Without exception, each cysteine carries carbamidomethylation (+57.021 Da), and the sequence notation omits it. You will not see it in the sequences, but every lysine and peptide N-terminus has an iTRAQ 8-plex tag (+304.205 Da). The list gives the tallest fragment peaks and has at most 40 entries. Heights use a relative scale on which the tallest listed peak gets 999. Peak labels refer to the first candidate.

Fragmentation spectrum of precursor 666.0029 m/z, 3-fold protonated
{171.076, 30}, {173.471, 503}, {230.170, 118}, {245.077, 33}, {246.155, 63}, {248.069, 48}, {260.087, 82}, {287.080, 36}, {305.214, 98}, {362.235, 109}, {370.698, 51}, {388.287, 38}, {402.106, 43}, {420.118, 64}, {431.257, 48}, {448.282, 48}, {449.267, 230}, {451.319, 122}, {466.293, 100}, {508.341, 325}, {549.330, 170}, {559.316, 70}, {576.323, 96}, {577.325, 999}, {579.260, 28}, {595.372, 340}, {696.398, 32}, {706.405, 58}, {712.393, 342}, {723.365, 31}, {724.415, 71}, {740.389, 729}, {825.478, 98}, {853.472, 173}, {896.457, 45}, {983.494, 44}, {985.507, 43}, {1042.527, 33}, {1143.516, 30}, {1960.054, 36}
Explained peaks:
y1: 451.319
y2: 508.341
y3: 595.372
y4: 724.415
y6: 896.457
y7: 983.494
b1: 362.235
b2: 449.267
b3: 577.325
b4: 740.389
b5: 853.472
y4-18: 706.405
b2-18: 431.257
b3-18: 559.316
b4-17: 723.365
a3: 549.330
a4: 712.393
a5: 825.478
int DE: 245.077
int CS: 248.069
int SGD: 260.087
int CSGD: 420.118
tag ion: 305.214
Likeliest peptide: GSQYLCSGDESGK 99%
Formula: C69[13C]14H134N22[15N]2O30S
Precursor mass error: +2.0 ppm
Intensity explained: 77%
Bond coverage: 11 of 12
Source protein: Actin-interacting protein 1 (AIP1, P46680)
Residues the ladder does not order: G8-D9

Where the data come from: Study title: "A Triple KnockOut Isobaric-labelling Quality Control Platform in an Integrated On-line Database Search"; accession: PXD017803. The biological material was derived from Saccharomyces cerevisiae. The protease used was trypsin. Ions fragmented via HCD.